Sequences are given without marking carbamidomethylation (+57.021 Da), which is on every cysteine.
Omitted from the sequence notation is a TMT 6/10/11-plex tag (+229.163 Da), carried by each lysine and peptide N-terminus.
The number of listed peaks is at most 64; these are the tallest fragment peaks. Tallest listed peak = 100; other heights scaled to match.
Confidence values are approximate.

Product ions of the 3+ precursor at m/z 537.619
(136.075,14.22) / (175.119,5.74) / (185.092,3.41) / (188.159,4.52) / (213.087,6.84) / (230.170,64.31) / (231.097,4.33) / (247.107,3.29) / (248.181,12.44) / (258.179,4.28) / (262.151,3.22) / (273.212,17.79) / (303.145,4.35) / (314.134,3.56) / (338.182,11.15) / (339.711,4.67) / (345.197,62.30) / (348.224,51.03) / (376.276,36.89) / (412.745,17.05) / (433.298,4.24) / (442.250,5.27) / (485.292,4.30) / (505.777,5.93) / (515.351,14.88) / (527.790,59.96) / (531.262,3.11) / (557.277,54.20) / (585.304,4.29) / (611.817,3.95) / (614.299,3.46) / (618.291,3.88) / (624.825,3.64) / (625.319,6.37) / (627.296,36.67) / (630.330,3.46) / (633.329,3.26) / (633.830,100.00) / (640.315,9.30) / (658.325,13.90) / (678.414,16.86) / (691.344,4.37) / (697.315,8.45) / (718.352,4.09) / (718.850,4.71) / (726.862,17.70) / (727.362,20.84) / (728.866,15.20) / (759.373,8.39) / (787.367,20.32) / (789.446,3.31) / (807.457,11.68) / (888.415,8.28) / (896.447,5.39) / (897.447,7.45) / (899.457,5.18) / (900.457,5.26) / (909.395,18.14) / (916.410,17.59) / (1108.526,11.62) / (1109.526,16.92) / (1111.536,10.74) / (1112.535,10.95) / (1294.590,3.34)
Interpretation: DPDTEEYRK, probability 0.99
Modified residues: only the fixed ones
Chemical formula: C64[13C]8H113N15[15N]2O24
Monoisotopic mass: 1609.8353 Da
Matched intensity: 68%
Backbone bonds with an ion: 7 of 8
From protein: Nucleoprotein TPR (Tpr, F1MA98)
Position in protein: 1348-1356
Organism: Rattus norvegicus
Measured neutral mass: 1609.835 Da
Fragment assignments: 376.276 = y1+; 348.224 = y3++; 412.745 = y4++; 527.790 = y6++; 585.304 = y7++; 633.830 = y8++; 345.197 = b1+; 442.250 = b2+; 557.277 = b3+; 658.325 = b4+; 787.367 = b5+; 916.410 = b6+; 618.291 = b8++; 515.351 = y2-NH3+; 258.179 = y2-NH3++; 678.414 = y3-NH3+; 339.711 = y3-NH3++; 807.457 = y4-NH3+; 624.825 = y8-H2O++; 625.319 = y8-NH3++; 640.315 = b4-H2O+; 630.330 = a4+; 759.373 = a5+; 888.415 = a6+; 185.092 = int. PD-CO; 213.087 = int. PD; 231.097 = int. TE; 314.134 = int. PDT; 136.075 = imm. Y; 230.170 = whole tag

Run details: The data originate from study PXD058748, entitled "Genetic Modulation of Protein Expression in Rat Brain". The sample is from Rattus norvegicus. The sample: material: whole brain. Enzyme used for proteolysis: trypsin. Fragmentation by HCD; spectra measured on Orbitrap Fusion.